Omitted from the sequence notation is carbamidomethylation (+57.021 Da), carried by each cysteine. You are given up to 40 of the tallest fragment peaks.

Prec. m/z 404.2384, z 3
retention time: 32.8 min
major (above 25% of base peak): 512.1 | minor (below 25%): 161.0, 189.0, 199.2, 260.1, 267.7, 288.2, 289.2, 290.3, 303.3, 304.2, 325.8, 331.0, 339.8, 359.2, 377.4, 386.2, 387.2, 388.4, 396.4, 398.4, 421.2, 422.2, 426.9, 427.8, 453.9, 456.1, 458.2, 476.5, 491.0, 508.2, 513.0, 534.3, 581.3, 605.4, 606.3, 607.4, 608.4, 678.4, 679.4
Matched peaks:
y8^2	426.9
y9^2 +V	476.5
y10^2 +A	512.1
b2 +GM	189.0
b3 +A	260.1
b4 +V	359.2
a2	161.0
precursor-18^3	398.4
Possible peptides:
#1 GMAVVIVGHVTK: 90%
Mods: none
Molecular formula: C54H95N15O14S
Theoretical neutral mass: 1209.6904 Da
Precursor error: +2.5 ppm
Bonds covered: 3 of 11
Protein: DNA repair protein RadA (radA, U1GF57)
Residues: 204-215
Protein's organism: Cutibacterium granulosum
Stretches of unproven order: G1-M2, V5-K12

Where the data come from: Sample species: Cutibacterium granulosum DSM 20700. The enzyme used for digestion was trypsin. Spectra were recorded on Orbitrap Fusion Lumos using CID fragmentation. Fragment masses are of low resolution, good to about 0.5 m/z.